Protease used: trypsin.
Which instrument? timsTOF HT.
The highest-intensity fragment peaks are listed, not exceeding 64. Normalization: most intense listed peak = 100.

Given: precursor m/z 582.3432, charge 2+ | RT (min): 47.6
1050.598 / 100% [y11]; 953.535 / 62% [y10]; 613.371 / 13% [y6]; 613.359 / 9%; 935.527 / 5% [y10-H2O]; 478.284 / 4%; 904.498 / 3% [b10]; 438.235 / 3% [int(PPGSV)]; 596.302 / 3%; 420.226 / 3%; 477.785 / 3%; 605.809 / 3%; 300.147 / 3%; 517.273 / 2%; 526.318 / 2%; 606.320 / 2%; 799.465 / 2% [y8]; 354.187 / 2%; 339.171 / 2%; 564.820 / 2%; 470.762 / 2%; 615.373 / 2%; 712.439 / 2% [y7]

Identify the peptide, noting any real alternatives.
LPPGSVPANAIK (99%)

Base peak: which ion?
The peak at m/z 1050.598 comes from y11, that is, the last 11 residues (PPGSVPANAIK), charge 1+.

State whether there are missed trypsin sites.
No missed cleavages.

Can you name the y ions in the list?
y6, y7, y8, y10 and y11.

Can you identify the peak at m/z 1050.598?
It is y11 at m/z 1050.598: the last 11 residues (PPGSVPANAIK), charge 1+.